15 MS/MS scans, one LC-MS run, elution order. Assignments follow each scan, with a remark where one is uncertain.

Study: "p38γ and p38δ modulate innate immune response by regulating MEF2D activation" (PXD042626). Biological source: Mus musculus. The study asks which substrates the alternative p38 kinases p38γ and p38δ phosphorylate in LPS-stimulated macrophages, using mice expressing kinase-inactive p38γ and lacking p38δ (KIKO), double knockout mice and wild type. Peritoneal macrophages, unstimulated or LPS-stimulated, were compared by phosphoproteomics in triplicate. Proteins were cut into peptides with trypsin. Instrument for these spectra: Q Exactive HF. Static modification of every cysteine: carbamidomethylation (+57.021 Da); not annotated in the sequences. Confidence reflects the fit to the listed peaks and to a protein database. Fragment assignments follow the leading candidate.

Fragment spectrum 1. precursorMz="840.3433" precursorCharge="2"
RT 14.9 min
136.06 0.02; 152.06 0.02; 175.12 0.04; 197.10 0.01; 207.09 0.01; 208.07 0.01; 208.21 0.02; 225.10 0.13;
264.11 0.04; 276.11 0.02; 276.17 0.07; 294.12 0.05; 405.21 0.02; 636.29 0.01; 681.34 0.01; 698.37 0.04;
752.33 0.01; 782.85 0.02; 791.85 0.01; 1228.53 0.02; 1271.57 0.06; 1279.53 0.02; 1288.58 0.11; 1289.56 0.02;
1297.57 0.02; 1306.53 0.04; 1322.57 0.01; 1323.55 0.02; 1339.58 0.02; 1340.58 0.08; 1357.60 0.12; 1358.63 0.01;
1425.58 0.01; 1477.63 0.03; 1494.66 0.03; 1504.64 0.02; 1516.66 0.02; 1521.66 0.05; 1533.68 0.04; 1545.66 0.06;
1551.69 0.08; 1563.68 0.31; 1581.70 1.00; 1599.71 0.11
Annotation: y1 at 175.12, y2 at 276.17, y3 at 405.21, y5 at 698.37, y11 at 1288.58, b2 at 225.10, y5-NH3 at 681.34, y11-NH3 at 1271.57, y11-NH3++ at 636.29, y12-H3PO4 at 1357.60, y13-H3PO4 at 1494.66, b2-H2O at 207.09, b3-H3PO4 at 294.12, a2 at 197.10
Possible sequences:
1) SHS(ph)SSEASEHRETR: firm, 98%
Chemical formula: C61H99N24O30P
Monoisotopic mass: 1678.6697 Da
Bond coverage: 6 of 13
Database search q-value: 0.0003
Precursor neutral mass: 1678.672 Da

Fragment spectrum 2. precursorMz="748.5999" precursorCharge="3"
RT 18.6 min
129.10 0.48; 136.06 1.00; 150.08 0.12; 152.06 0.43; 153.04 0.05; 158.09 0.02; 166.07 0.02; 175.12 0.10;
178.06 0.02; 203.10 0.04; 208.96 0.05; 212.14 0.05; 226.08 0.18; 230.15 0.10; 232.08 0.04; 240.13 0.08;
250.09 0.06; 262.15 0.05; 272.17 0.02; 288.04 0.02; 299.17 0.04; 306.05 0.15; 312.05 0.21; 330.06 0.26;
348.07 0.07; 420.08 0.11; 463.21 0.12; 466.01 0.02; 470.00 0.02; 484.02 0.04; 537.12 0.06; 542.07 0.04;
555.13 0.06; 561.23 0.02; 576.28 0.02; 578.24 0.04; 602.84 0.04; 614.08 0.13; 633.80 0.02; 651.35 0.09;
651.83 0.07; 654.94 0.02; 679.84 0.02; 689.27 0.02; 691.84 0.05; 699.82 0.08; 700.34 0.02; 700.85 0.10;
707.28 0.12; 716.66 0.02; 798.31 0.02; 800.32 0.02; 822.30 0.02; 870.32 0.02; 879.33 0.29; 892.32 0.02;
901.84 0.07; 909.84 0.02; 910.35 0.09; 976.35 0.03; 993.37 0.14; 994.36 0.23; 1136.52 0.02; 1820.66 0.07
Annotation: y1 at 175.12, y3 at 463.21, y4 at 578.24, y5 at 707.28, y6 at 822.30, y7 at 879.33, y8 at 993.37, y9++ at 561.23, b2 at 230.15, y1-NH3 at 158.09, y5-H2O at 689.27, y8-NH3 at 976.35, b2-H2O at 212.14, b3-H3PO4 at 299.17
Possible sequences:
1) TKS(ph)DES(ph)GEEKNGDEDCQR: fair, 75%
2) T(ph)KSDES(ph)GEEKNGDEDCQR: speculative, 20%
Too few site-determining ions to place the modification firmly.
Precursor neutral mass: 2242.778 Da

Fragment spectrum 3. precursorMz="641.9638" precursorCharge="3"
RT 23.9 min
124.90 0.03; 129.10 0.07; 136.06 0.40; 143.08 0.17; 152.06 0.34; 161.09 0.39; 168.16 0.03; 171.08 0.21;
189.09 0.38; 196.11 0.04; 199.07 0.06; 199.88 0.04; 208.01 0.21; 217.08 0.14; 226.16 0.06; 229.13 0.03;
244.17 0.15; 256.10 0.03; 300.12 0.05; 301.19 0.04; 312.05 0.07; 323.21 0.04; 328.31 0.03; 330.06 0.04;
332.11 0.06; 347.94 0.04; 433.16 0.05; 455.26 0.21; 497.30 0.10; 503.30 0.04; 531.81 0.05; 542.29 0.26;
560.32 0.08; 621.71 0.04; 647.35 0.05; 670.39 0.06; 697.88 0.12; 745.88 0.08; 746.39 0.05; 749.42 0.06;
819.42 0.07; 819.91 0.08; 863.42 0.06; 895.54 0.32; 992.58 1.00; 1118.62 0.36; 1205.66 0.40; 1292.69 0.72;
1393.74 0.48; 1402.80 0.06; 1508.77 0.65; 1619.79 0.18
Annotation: y2 at 244.17, y3 at 301.19, y5 at 455.26, y6 at 542.29, y7 at 670.39, y9 at 895.54, y10 at 992.58, b2 at 189.09, b4 at 433.16, y1-H2O at 129.10, y2-H2O at 226.16, y12-H3PO4 at 1118.62, y13-H3PO4 at 1205.66, y14-H3PO4 at 1292.69, y15-H3PO4 at 1393.74, y16-H3PO4 at 1508.77, y17-H3PO4++ at 819.42, b2-H2O at 171.08, b3-H2O at 300.12, a2 at 161.09, SE-H2O internal at 199.07, SE internal at 217.08, PPK internal at 323.21, SED internal at 332.11
Possible sequences:
1) TSEDTSSGS(ph)PPKKSPGGPK: good, 95%
Chemical formula: C76H127N22O34P
Monoisotopic mass: 1922.8623 Da
Bond coverage: 9 of 18
Precursor neutral mass: 1922.870 Da

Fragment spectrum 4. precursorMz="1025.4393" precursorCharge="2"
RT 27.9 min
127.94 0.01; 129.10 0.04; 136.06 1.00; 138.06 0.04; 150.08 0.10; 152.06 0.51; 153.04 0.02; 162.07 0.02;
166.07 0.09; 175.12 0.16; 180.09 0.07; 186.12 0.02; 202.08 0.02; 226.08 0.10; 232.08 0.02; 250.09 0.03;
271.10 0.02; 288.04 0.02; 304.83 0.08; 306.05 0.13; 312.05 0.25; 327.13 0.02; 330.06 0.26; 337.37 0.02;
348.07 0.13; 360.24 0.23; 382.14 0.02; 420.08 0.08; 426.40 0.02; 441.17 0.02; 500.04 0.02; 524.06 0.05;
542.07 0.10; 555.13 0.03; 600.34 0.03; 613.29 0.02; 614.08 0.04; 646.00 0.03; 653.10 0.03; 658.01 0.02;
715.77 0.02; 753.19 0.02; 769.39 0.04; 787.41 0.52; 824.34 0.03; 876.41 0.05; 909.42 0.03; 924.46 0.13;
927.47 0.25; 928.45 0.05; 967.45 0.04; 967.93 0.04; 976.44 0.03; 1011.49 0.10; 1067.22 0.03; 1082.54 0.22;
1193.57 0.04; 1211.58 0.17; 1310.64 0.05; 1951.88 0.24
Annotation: y1 at 175.12, y3 at 360.24, y7 at 787.41, y8 at 924.46, y9 at 1011.49, y10 at 1082.54, y11 at 1211.58, y12 at 1310.64, b2 at 202.08, y7-H2O at 769.39, y11-H2O at 1193.57, b3-H3PO4 at 271.10, b13-NH3++ at 715.77, prec-H3PO4++ at 976.44
Possible sequences:
1) SNS(ph)QENVEASHPSQDGKR: good, 90%
2) S(ph)NSQENVEASHPSQDGKR: speculative, 10%
Too few site-determining ions to place the modification firmly.
Chemical formula: C77H125N28O36P
Monoisotopic mass: 2048.8549 Da
Bond coverage: 9 of 17
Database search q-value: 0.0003
Precursor neutral mass: 2048.864 Da

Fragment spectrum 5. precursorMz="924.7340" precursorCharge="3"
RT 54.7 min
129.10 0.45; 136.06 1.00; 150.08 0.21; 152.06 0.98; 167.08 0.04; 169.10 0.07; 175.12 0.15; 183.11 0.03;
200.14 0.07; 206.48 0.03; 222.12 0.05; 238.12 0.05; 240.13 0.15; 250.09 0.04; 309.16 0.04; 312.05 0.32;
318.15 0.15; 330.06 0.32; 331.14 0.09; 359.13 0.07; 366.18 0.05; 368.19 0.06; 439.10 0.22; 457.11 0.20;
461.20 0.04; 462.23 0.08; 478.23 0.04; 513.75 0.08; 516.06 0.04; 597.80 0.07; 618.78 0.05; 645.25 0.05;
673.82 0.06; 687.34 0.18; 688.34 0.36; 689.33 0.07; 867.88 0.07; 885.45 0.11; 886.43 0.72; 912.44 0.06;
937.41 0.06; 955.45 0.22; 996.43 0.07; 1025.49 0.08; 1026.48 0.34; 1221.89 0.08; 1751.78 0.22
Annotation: y1 at 175.12, y4 at 462.23, y6 at 687.34, y8 at 885.45, b2 at 200.14, b9 at 912.44, b2-NH3 at 183.11
Possible sequences:
1) AKPAAQSEEETATS(ph)PAAS(ph)PTPQSAER: tentative, 60%
2) AKPAAQSEEETAT(ph)SPAAS(ph)PTPQSAER: speculative, 10%
3) AKPAAQSEEET(ph)ATSPAAS(ph)PTPQSAER: speculative, 5%
Too few site-determining ions to place the modification firmly.
Precursor neutral mass: 2771.180 Da

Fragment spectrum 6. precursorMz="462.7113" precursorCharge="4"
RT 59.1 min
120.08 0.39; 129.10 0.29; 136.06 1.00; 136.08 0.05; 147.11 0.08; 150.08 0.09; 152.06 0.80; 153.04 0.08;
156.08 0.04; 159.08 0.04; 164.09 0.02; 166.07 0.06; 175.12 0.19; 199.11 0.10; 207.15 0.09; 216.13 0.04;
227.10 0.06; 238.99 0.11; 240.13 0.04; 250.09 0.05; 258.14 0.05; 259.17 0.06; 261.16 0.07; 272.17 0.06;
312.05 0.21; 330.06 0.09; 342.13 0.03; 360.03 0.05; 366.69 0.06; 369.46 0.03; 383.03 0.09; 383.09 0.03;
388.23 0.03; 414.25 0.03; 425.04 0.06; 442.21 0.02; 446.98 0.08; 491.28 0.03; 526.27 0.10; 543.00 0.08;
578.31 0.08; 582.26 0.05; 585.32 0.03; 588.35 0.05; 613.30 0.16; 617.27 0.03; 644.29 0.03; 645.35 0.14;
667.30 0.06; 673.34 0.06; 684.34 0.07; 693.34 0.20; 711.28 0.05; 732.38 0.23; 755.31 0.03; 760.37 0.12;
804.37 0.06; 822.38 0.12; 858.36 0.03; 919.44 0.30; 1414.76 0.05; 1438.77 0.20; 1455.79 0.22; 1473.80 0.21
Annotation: y1 at 147.11, y4 at 491.28, y5 at 578.31, y6 at 693.34, y7 at 822.38, y8 at 919.44, b2 at 159.08, y1-H2O at 129.10, y2-H2O at 258.14, y7-H2O at 804.37, y11-NH3++ at 582.26, b8-H3PO4 at 684.34, immonium F at 120.08
Possible sequences:
1) ASSRVS(ph)GGFPEDSSKEK: tentative, 60%
2) ASS(ph)RVSGGFPEDSSKEK: speculative, 35%
Too few site-determining ions to place the modification firmly.
Precursor neutral mass: 1846.816 Da

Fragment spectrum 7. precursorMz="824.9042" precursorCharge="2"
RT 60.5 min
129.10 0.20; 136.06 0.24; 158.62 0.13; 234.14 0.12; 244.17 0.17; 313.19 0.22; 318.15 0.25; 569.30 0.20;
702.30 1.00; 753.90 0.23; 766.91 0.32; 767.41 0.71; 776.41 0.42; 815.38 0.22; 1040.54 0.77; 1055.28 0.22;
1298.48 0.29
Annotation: y2 at 244.17, b6 at 702.30, b7 at 815.38, b9 at 1040.54, b10++ at 569.30, y1-H2O at 129.10, y3-H3PO4 at 313.19
Possible sequences:
1) ERTEADLPKPTS(ph)PK: fair, 70%
2) ERTEADLPKPT(ph)SPK: speculative, 20%
Too few site-determining ions to place the modification firmly.
Precursor neutral mass: 1647.794 Da

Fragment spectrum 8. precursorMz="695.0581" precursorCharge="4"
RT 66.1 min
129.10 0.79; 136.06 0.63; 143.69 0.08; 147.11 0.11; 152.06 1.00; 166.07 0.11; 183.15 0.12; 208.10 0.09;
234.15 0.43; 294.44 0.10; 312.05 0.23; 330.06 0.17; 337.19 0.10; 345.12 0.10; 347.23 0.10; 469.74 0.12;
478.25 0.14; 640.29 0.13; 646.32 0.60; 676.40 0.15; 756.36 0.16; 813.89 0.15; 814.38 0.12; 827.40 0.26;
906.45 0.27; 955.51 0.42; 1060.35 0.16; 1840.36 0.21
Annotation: y1 at 147.11, y2 at 234.15, y3 at 347.23, y6 at 676.40, y8 at 906.45, b9 at 955.51, b9++ at 478.25, y1-H2O at 129.10, b9-NH3++ at 469.74
Possible sequences:
1) KTARPNSEAPLS(ph)GS(ph)EDADDSNKLSK: good, 85%
Chemical formula: C106H179N33O50P2
Monoisotopic mass: 2776.1954 Da
Bond coverage: 6 of 24
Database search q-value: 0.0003
Precursor neutral mass: 2776.203 Da

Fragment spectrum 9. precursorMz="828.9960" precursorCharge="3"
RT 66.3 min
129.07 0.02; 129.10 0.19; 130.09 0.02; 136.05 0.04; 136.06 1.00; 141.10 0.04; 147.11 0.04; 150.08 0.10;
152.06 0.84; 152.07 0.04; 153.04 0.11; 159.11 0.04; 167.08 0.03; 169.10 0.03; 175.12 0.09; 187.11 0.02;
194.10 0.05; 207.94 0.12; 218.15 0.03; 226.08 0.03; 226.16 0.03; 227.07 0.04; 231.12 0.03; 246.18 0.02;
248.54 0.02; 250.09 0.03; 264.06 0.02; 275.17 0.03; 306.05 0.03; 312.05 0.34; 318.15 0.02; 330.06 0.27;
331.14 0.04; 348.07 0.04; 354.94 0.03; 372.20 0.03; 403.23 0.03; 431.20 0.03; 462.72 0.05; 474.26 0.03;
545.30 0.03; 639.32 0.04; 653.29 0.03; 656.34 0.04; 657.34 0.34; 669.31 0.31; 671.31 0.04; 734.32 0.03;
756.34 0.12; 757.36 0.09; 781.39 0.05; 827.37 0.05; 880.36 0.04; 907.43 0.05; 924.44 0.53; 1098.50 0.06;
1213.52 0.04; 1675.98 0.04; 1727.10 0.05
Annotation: y1 at 175.12, y5 at 669.31, y6 at 756.34, y7 at 827.37, y8 at 924.44, y8++ at 462.72, y10 at 1098.50, y11 at 1213.52, b2 at 187.11, b2-H2O at 169.10, a2 at 159.11
Possible sequences:
1) VSTGDTS(ph)PCGTEDSSPASPMHER: tentative, 60%
2) VSTGDT(ph)SPCGTEDSSPASPMHER: speculative, 15%
3) VSTGDTSPCGT(ph)EDSSPASPMHER: speculative, 10%
4) VST(ph)GDTSPCGTEDSSPASPMHER: speculative, 5%
Too few site-determining ions to place the modification firmly.
Precursor neutral mass: 2483.966 Da

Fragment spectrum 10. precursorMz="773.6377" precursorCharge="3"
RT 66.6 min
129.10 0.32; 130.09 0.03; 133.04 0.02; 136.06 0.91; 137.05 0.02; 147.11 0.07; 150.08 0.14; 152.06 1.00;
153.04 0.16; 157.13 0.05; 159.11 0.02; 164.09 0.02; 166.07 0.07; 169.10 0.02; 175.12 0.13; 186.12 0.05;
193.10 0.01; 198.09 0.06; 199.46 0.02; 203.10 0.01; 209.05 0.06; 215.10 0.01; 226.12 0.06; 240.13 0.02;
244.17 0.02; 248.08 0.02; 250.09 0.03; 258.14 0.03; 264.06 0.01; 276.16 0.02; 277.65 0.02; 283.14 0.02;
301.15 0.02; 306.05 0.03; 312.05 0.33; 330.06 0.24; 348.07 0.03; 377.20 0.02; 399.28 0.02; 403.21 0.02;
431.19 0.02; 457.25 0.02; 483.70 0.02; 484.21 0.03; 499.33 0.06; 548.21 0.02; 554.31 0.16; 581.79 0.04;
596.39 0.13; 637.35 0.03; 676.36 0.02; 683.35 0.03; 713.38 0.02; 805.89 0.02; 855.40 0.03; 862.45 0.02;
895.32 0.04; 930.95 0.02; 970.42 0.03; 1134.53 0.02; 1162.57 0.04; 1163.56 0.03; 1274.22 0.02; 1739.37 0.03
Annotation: y1 at 175.12, y4 at 457.25, y5 at 554.31, y5++ at 277.65, y6 at 683.35, y8 at 855.40, y9 at 970.42, b4 at 548.21, b7-H3PO4 at 895.32
Possible sequences:
1) M(ox)REDYDS(ph)VEQDGDEPGPQR: fair, 80%
2) M(ox)REDY(ph)DSVEQDGDEPGPQR: speculative, 10%
Too few site-determining ions to place the modification firmly.
Precursor neutral mass: 2317.891 Da

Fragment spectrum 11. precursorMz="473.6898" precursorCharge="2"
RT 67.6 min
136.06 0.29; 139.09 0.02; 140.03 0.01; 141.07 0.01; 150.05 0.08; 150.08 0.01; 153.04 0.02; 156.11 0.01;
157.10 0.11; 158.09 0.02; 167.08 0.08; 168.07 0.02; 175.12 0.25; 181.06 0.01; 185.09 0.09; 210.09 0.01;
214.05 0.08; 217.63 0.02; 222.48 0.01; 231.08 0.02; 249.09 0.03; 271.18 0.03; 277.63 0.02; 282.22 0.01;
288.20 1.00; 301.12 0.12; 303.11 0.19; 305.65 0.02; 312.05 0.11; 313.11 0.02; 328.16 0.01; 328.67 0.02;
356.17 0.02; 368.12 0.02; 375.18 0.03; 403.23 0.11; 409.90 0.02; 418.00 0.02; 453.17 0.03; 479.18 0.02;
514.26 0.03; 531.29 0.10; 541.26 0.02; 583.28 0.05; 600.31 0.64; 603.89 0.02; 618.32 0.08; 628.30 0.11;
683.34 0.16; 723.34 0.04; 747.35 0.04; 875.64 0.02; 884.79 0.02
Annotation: y1 at 175.12, y2 at 288.20, y3 at 403.23, y4 at 531.29, b2 at 249.09, y1-NH3 at 158.09, y2-NH3 at 271.18, y4-NH3 at 514.26, y5-H3PO4 at 600.31, y6-H3PO4 at 747.35, b2-CH4SO at 185.09, b2-H2O at 231.08
Possible sequences:
1) TM(ox)S(ph)QDLR: fair, 70%
2) T(ph)M(ox)SQDLR: speculative, 25%
Too few site-determining ions to place the modification firmly.
Precursor neutral mass: 945.365 Da

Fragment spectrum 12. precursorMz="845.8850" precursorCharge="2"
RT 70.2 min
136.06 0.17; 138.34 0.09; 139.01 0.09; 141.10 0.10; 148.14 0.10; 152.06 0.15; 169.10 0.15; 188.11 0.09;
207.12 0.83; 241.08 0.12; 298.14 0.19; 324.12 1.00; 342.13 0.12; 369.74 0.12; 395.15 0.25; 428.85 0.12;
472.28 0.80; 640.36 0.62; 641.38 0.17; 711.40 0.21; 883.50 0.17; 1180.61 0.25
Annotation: y4 at 472.28, y6 at 640.36, y7 at 711.40, y9 at 883.50, y12 at 1180.61, b2-H3PO4 at 241.08, b3-H3PO4 at 342.13, PAE internal at 298.14
Possible sequences:
1) (ac)-S(ph)ETAPAETAAPAPVEK: fair, 75%
2) (ac)-SET(ph)APAETAAPAPVEK: speculative, 15%
Too few site-determining ions to place the modification firmly.
Precursor neutral mass: 1689.755 Da

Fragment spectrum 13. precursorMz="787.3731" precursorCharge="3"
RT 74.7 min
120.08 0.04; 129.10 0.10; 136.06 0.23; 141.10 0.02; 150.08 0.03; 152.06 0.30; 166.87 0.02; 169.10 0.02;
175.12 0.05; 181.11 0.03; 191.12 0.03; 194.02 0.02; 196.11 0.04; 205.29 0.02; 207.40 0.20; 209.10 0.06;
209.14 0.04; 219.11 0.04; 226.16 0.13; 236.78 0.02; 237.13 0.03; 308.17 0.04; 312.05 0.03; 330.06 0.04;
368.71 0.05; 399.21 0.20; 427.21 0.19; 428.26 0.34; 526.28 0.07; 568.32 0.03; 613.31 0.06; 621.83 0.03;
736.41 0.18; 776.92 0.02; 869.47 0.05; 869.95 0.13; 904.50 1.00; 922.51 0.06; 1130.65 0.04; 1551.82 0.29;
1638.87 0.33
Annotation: y1 at 175.12, y4 at 428.26, b2 at 219.11, b4 at 427.21, b5 at 526.28, b6 at 613.31, y6-H3PO4 at 568.32, y8-H3PO4 at 736.41, y8-H3PO4++ at 368.71, y10-H3PO4 at 904.50, a2 at 191.12, a4 at 399.21, AH-CO internal at 181.11, AH internal at 209.10, HV-CO internal at 209.14, PK internal at 226.16, HV internal at 237.13, AHV internal at 308.17, immonium F at 120.08
Possible sequences:
1) FAAHVSPAQGS(ph)PKPAPAAS(ph)PGVR: good, 90%
Chemical formula: C98H156N30O34P2
Monoisotopic mass: 2359.0875 Da
Bond coverage: 6 of 22
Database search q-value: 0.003
Precursor neutral mass: 2359.097 Da

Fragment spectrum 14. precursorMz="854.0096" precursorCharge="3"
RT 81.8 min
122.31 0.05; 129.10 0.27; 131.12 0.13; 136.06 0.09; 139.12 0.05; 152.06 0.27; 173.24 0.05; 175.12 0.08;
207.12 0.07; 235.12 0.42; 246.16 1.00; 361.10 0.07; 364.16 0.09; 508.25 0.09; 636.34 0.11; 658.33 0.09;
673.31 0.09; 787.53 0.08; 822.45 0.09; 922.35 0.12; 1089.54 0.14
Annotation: y1 at 175.12, y2 at 246.16, y4 at 508.25, y5 at 636.34, y7 at 822.45, PHE internal at 364.16
Possible sequences:
1) LCPHEQEDADCS(ph)SESVKFDAR: tentative, 40%
2) LCPHEQEDADCSS(ph)ESVKFDAR: tentative, 40%
3) LCPHEQEDADCSSES(ph)VKFDAR: speculative, 10%
Too few site-determining ions to place the modification firmly.
Precursor neutral mass: 2559.007 Da

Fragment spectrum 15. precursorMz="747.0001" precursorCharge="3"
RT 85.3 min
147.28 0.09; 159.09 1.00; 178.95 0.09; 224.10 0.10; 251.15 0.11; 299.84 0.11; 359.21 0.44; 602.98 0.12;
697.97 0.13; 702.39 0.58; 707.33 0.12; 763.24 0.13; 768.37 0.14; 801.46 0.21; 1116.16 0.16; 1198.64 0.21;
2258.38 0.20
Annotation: y3 at 359.21, y6 at 702.39, y7 at 801.46, y11 at 1198.64, immonium W at 159.09
Possible sequences:
1) ATWGDGGDNS(ph)PSNVVSKQPSR: tentative, 50%
2) AT(ph)WGDGGDNSPSNVVSKQPSR: speculative, 5%
Too few site-determining ions to place the modification firmly.
Precursor neutral mass: 2237.978 Da